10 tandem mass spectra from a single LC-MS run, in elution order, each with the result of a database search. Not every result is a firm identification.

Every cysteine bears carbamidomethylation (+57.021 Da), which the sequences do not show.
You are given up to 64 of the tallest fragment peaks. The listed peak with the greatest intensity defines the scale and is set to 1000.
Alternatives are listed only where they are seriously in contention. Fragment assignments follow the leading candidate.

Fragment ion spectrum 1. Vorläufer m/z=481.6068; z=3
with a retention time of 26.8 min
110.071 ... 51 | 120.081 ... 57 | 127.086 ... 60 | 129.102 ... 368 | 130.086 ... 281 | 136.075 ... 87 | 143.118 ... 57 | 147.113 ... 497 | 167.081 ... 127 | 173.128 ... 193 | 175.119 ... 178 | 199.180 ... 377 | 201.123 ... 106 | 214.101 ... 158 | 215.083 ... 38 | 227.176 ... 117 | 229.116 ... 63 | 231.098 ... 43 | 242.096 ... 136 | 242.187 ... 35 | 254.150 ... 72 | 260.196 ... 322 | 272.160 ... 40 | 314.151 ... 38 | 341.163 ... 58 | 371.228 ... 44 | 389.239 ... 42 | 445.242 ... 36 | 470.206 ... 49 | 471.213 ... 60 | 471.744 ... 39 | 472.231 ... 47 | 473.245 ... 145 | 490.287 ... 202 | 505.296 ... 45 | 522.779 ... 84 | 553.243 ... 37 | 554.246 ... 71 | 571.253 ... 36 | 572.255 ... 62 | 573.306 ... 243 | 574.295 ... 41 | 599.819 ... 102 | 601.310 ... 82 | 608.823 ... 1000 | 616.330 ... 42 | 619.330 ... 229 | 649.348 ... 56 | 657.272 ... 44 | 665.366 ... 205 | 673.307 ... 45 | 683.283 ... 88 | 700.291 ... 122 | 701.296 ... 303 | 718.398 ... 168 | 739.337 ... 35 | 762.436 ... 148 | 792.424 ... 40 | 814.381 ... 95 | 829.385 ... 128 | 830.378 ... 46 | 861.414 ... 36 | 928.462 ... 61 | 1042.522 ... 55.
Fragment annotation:
175.119: y1 +R
473.245: y8 2+
522.779: y9 2+ +V
573.306: y10 2+ +T
608.823: y11 2+ +A
665.366: y12 2+ +L
227.176: b2 +LL
829.385: y7-NH3
928.462: y8-NH3
599.819: y11-H2O 2+
199.180: a2
254.150: int ATV-H2O
272.160: int ATV
371.228: int ATVV
Peptide candidates:
  LLATVVSGQRQDR | high
Neutral mass: 1441.799 Da
Order taken from the database: V6-D12

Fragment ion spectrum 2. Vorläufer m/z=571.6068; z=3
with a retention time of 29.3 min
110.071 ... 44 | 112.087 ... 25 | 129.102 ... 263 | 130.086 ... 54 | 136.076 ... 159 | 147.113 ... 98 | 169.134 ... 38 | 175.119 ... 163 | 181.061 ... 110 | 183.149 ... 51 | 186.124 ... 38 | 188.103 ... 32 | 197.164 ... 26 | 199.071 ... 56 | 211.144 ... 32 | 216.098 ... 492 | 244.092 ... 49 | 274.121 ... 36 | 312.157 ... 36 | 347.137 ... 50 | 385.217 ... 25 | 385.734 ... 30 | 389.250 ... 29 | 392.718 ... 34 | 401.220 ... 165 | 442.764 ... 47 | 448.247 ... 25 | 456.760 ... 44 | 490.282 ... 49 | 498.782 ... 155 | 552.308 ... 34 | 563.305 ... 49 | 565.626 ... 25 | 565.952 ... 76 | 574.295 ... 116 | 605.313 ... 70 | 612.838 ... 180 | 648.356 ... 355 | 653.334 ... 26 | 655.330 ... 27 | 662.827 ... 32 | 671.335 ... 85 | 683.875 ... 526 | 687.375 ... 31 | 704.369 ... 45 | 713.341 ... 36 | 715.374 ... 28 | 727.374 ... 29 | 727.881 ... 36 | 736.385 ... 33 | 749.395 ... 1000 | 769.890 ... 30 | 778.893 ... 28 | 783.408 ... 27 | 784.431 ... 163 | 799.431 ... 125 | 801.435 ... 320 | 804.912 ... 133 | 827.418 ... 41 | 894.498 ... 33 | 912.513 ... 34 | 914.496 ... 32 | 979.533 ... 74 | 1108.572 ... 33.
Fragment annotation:
175.119: y1 +R
574.295: y6
687.375: y7 +I
784.431: y8 +P
392.718: y8 2+
244.092: b3-H2O
112.087: R-NH3 immonium
136.076: Y immonium
Peptide candidates:
  SSSVGSSSSYPISSAGPR | fairly high
Neutral mass: 1711.799 Da
Order taken from the database: S1-Y10, S13-P17
Probable second peptide in the scan: KIDQEGKIPVDTLEK, charge 3, m/z 571.65; its peaks: y1 147.113, y5 605.313, b6 671.335, b7 799.431, y7 801.435, b8 912.513

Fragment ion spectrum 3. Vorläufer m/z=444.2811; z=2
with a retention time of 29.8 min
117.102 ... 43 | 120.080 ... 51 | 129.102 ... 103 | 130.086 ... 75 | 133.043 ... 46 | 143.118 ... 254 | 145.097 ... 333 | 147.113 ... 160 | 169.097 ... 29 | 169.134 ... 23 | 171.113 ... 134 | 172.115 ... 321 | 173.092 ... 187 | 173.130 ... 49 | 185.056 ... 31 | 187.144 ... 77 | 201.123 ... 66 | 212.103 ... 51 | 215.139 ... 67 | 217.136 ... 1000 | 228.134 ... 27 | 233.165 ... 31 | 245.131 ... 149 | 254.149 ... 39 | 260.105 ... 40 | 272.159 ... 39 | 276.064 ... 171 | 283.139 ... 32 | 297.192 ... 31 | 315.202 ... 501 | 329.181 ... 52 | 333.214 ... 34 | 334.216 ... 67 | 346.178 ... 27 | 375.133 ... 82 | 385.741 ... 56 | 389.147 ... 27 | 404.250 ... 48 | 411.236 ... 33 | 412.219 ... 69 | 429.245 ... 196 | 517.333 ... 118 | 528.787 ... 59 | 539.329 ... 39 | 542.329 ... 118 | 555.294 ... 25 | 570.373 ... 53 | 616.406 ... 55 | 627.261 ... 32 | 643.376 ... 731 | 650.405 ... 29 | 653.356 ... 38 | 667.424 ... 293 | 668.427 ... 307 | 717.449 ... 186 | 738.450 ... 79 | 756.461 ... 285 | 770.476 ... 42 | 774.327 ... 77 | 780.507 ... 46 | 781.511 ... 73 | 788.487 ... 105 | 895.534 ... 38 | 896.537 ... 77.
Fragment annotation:
147.113: y1 +K
333.214: y3 +SV
404.250: y4 +A
517.333: y5 +L
616.406: y6 +V
717.449: y7 +T
788.487: y8 +A
171.113: b2 +VA
272.159: b3 +T
129.102: y1-H2O
130.086: y1-NH3
315.202: y3-H2O
770.476: y8-H2O
385.741: y8-H2O 2+
254.149: b3-H2O
143.118: a2
Peptide candidates:
  VATVLASVK | high
Neutral mass: 886.548 Da
Order taken from the database: S7-V8
Probable second peptide in the scan: MLTINPAK, charge 2, m/z 444.26; its peaks: b2 245.131, b3 346.178, y4 429.245, y5 542.329, y6 643.376, y7 756.461

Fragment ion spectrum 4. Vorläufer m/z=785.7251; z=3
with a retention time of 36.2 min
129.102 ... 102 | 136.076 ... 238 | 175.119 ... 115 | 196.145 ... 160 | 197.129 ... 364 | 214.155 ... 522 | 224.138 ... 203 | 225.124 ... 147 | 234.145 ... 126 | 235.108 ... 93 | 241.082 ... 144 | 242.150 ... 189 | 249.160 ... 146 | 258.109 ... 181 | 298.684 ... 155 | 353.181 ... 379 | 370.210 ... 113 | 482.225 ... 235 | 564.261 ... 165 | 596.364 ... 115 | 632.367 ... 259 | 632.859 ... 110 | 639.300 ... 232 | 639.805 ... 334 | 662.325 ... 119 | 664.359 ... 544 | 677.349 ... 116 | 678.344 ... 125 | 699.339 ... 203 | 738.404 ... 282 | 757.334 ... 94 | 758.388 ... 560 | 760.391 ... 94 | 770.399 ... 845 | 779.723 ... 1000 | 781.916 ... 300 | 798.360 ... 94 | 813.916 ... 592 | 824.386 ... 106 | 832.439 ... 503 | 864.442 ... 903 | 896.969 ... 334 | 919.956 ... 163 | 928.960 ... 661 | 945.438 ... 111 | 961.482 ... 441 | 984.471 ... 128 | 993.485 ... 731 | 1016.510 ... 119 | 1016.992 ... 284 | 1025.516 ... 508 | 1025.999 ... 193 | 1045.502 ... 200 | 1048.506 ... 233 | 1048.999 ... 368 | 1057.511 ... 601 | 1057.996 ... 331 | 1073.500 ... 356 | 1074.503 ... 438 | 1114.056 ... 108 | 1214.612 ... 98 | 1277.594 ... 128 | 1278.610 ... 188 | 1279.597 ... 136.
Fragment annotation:
175.119: y1 +R
596.364: y5
298.684: y5 2+
664.359: y12 2+
770.399: y14 2+ +PD
813.916: y15 2+ +S
864.442: y16 2+ +T
928.960: y17 2+ +E
993.485: y18 2+ +E
1057.511: y19 2+ +Q
1114.056: y20 2+ +L
242.150: b2 +QL
370.210: b3 +Q
738.404: y14-CH4SO 2+
781.916: y15-CH4SO 2+
832.439: y16-CH4SO 2+
919.956: y17-H2O 2+
961.482: y18-CH4SO 2+
984.471: y18-H2O 2+
1025.516: y19-CH4SO 2+
1048.506: y19-H2O 2+
1048.999: y19-NH3 2+
224.138: b2-H2O
225.124: b2-NH3
353.181: b3-NH3
482.225: b4-NH3
798.360: b7-H2O
214.155: a2
779.723: prec-H2O 3+
258.109: int QE
Peptide candidates:
  QLQEETSPDGIM(+15.99)TEALPPARR | high
Neutral mass: 2354.153 Da
Order taken from the database: P8-D9, G10-L16, P17-R20

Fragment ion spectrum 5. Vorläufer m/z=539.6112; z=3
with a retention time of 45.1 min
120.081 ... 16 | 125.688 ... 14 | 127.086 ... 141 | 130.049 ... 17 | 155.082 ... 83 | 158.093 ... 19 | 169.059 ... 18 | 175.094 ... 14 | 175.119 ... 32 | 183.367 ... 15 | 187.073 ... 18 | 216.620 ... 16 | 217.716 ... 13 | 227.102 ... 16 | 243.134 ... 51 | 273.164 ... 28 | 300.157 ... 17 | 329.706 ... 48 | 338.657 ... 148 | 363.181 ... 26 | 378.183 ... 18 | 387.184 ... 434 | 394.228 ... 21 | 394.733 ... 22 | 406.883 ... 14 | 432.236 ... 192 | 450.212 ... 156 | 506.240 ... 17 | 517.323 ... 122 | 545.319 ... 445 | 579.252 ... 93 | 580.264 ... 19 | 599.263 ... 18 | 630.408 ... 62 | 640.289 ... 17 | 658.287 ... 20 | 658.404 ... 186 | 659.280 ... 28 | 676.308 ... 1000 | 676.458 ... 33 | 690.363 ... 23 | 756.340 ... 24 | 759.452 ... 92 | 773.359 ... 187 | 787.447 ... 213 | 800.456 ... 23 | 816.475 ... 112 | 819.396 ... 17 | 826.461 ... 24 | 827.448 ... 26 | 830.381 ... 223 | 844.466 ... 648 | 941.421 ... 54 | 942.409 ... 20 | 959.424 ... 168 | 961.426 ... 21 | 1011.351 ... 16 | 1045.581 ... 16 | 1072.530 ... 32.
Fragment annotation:
175.119: y1 +R
363.181: y3 +MG
450.212: y4 +S
579.252: y5 +E
676.308: y6 +P
338.657: y6 2+
773.359: y7 +P
387.184: y7 2+
830.381: y8 +G
959.424: y9 +E
432.236: b3 +RFQ
216.620: b3 2+
545.319: b4 +L
273.164: b4 2+
658.404: b5 +L
329.706: b5 2+
787.447: b6 +E
394.228: b6 2+
844.466: b7 +G
158.093: y1-NH3
659.280: y6-NH3
756.340: y7-NH3
378.183: y7-H2O 2+
941.421: y9-H2O
826.461: b7-H2O
827.448: b7-NH3
517.323: a4
630.408: a5
759.452: a6
816.475: a7
127.086: int GP-CO
155.082: int GP
169.059: int EG-H2O
187.073: int EG
227.102: int PE
243.134: int LE
300.157: int LEG
120.081: F immonium
Peptide candidates:
  RFQLLEGPPESMGR | low
  RFQILEGPPESMGR | low
Neutral mass: 1615.812 Da

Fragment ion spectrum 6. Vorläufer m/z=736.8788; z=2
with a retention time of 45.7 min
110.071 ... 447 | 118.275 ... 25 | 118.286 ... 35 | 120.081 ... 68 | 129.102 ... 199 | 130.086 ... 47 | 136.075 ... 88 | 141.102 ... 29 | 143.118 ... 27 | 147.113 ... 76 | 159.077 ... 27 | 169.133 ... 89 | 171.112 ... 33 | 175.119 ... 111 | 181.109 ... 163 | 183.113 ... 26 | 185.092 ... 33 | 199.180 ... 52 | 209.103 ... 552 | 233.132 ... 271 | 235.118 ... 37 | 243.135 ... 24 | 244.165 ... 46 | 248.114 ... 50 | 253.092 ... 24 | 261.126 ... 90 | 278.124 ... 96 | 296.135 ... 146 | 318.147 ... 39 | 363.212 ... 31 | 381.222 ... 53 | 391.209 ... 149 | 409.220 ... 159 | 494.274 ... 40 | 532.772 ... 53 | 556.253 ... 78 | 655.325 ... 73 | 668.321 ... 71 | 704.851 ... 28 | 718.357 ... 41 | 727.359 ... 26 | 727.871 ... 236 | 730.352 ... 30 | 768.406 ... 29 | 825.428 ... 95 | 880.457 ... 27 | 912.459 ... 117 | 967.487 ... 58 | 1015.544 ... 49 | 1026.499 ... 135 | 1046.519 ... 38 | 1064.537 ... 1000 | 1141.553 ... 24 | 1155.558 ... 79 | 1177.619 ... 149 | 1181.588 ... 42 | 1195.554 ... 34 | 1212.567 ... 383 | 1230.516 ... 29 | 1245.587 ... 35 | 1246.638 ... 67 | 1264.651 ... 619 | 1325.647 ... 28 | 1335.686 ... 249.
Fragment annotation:
175.119: y1 +R
494.274: y4 +AFT
880.457: y8
967.487: y9 +S
1064.537: y10 +P
532.772: y10 2+
1177.619: y11 +L
1264.651: y12 +S
1335.686: y13 +A
209.103: b2 +HA
296.135: b3 +S
409.220: b4 +L
1046.519: y10-H2O
1246.638: y12-H2O
278.124: b3-H2O
391.209: b4-H2O
181.109: a2
381.222: a4
727.871: prec-H2O 2+
143.118: int VA-CO
159.077: int AS
171.112: int VA
185.092: int PS
110.071: H immonium
120.081: F immonium
Peptide candidates:
  HASLPSSVAEAFTR | high
Neutral mass: 1471.743 Da
Order taken from the database: S7-E10, A11-T13

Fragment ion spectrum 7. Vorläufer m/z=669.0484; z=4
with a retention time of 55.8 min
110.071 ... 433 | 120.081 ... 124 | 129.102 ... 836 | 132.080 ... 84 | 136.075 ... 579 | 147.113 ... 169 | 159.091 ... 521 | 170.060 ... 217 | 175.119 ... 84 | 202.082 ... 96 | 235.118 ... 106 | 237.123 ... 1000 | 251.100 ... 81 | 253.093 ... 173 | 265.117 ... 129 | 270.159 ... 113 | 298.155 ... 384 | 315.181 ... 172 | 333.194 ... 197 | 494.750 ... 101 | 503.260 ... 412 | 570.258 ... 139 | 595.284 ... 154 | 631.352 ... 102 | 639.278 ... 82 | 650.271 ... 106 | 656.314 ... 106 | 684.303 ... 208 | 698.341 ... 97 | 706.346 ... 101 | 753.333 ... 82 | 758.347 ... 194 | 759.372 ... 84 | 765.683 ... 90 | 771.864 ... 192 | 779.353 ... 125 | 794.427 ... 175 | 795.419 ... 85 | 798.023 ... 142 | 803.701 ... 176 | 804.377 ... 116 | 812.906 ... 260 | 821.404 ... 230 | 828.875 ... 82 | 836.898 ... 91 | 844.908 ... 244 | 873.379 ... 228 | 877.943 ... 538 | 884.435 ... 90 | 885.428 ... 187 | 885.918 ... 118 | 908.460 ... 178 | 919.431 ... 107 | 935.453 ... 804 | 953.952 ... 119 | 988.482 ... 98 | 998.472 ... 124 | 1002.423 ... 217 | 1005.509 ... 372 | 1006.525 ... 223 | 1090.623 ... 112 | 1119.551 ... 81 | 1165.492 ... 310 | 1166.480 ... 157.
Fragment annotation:
175.119: y1 +R
595.284: y5
758.347: y6 +Y
873.379: y7 +D
1002.423: y8 +E
1165.492: y9 +Y
779.353: y12 2+ +TYK
828.875: y13 2+ +V
885.428: y14 2+ +L
953.952: y15 2+ +H
698.341: y16 3+ +W
765.683: y18 3+ +SD
803.701: y19 3+ +N
265.117: b2 +TY
639.278: b15 3+
237.123: a2
110.071: H immonium
120.081: F immonium
136.075: Y immonium
159.091: W immonium
Peptide candidates:
  TYNSDWHLVTYKYEDYSGEFR | fairly high
Neutral mass: 2672.164 Da
Order taken from the database: T1-Y2, S4-D5, T10-K12, S17-F20

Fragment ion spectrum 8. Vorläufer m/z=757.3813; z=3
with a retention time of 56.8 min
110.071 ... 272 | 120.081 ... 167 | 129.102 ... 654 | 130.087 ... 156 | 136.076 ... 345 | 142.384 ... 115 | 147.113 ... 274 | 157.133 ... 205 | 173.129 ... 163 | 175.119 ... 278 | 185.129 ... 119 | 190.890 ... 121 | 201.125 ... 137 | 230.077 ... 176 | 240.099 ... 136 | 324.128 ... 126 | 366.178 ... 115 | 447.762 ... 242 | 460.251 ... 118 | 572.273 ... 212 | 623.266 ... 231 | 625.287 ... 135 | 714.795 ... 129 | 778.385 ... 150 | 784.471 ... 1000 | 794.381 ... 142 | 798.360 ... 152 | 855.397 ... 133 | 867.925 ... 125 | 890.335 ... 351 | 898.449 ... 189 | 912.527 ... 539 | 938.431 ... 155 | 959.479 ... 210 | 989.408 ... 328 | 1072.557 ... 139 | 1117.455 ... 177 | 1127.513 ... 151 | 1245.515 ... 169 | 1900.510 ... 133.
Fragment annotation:
175.119: y1 +R
784.471: y7
912.527: y8 +Q
890.335: b7
989.408: b8 +V
1117.455: b9 +Q
1245.515: b10 +Q
623.266: b10 2+
447.762: y8-H2O 2+
173.129: int IS-CO
201.125: int IS
110.071: H immonium
120.081: F immonium
Peptide candidates:
  (+42.01)-M(+15.99)EEHTFGVQQIQPNVISVR | fairly high
Neutral mass: 2269.122 Da
Order taken from the database: M1-G7, P13-V18

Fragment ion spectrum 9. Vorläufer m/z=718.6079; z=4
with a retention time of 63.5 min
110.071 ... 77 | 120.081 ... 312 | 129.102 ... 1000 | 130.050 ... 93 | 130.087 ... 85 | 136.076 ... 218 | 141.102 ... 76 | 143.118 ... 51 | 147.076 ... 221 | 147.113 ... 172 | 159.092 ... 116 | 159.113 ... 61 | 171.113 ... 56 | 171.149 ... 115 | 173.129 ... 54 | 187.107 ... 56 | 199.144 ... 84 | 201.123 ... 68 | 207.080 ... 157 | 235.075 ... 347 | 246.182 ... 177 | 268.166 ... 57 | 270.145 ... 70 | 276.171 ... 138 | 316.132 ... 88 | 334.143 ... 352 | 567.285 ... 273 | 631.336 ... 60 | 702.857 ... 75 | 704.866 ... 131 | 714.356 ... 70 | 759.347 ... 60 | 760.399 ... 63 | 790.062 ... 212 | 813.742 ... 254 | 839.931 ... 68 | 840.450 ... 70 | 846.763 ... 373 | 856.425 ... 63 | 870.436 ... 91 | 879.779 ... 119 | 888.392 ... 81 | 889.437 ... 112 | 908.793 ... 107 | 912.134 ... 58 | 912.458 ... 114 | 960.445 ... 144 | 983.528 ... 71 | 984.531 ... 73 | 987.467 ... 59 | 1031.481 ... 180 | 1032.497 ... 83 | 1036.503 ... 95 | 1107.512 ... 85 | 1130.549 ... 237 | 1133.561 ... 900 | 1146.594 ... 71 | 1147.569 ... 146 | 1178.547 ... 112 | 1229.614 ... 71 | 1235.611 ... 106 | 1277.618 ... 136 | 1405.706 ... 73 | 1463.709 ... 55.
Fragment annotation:
147.113: y1 +K
246.182: y2 +V
760.399: y6
889.437: y7 +E
1036.503: y8 +F
1133.561: y9 +P
567.285: y9 2+
631.336: y10 2+ +K
704.866: y11 2+ +F
790.062: y19 3+
813.742: y20 3+ +A
846.763: y21 3+ +V
879.779: y22 3+ +V
908.793: y23 3+ +S
235.075: b2 +M(+15.99)S
334.143: b3 +V
1277.618: b11
129.102: y1-H2O
130.087: y1-NH3
870.436: y14-H2O 2+
270.145: b3-CH4SO
316.132: b3-H2O
207.080: a2
714.356: prec-NH3 4+
143.118: int VA-CO
159.113: int SV-CO
171.113: int VA
171.149: int VV-CO
187.107: int SV
199.144: int VV
268.166: int VAP
276.171: int FK
759.347: int PFEQAW
120.081: F immonium
136.076: Y immonium
159.092: W immonium
Peptide candidates:
  M(+15.99)SVVAPVREEYADFKPFEQAWEVK | high
Neutral mass: 2870.402 Da
Order taken from the database: P6-Y11, A12-D13, Q19-E22

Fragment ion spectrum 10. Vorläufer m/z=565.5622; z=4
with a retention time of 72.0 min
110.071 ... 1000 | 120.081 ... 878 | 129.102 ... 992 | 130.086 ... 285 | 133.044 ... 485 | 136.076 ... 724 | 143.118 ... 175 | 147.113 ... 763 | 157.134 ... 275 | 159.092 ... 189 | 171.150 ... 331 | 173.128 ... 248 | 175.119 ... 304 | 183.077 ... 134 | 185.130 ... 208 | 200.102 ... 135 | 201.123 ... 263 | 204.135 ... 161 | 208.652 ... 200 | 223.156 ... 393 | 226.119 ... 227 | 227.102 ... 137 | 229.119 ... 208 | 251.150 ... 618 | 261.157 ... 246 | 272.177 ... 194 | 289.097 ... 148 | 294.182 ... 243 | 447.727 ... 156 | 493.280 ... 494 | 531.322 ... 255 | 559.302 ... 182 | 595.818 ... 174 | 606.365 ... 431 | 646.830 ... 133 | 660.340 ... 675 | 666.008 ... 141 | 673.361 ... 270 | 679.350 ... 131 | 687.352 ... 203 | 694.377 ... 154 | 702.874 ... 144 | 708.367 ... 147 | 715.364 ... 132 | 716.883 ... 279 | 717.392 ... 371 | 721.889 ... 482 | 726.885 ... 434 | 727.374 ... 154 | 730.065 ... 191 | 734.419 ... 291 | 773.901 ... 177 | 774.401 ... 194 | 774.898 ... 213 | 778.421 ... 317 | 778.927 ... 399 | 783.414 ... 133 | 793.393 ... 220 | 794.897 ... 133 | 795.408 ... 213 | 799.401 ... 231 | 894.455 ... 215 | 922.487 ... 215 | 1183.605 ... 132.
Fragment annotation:
175.119: y1 +R
208.652: y3 2+ +IK
531.322: y4 +D
694.377: y5 +Y
922.487: y7 +DL
673.361: y16 3+
730.065: y18 3+ +GL
726.885: b13 2+
783.414: b14 2+ +L
774.898: b14-NH3 2+
110.071: H immonium
120.081: F immonium
136.076: Y immonium
Peptide candidates:
  AGLLQRALEHFTDLYDIKR | fairly high
Neutral mass: 2258.220 Da
Order taken from the database: G2-L3, L4-T12, I17-K18

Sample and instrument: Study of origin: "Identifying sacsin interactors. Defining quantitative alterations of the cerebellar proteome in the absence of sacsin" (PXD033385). Species listed for the study: Homo sapiens and Mus musculus. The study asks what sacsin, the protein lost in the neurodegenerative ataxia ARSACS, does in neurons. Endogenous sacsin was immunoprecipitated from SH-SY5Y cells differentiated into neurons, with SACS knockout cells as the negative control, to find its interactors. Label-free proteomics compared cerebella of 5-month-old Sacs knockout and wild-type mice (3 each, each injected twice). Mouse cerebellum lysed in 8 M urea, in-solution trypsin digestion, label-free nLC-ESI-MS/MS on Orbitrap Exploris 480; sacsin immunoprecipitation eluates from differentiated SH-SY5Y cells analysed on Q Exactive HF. Recorded for this sample: strain: C57BL/6; material: cerebellum; genotype: Sacs knockout; extract: whole tissue lysate (8 M urea); method: Orbitrap Exploris 480. Digestion of the proteins employed trypsin. Frag. method: HCD.